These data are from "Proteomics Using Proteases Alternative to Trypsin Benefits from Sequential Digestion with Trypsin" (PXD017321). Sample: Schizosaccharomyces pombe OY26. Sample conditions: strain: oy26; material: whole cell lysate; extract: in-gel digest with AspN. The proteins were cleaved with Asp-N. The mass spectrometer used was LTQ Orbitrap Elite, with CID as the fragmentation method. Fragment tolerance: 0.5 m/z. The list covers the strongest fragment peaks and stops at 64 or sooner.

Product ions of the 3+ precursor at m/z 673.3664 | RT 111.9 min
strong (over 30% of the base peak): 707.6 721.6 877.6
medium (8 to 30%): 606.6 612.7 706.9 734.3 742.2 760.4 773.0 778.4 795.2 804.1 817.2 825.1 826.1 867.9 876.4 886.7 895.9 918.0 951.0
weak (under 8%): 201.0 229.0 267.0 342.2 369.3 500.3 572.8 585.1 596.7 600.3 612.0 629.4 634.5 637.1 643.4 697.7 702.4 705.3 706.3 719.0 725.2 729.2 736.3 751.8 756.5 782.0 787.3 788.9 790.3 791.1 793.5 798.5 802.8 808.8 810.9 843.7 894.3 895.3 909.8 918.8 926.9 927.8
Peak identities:
b2	229.0
y2	267.0
b4-H2O	369.3
b5	500.3
b13²⁺	612.7
b15²⁺	734.3
y7-NH3	778.4
y7	795.2
b18-H2O²⁺ or b18-NH3²⁺	867.9
b18²⁺	876.4
y18-H2O²⁺	886.7
y18²⁺	895.9
b19-H2O²⁺	918.0
Sequence: DLSALPIVAAKGSNEIATTF (0.90)
Mods: none
Explained intensity: 21%
Bond coverage: 5 of 19
Protein: Protein sds23/moc1 (sds23, Q09826)
Precursor neutral mass: 2017.077 Da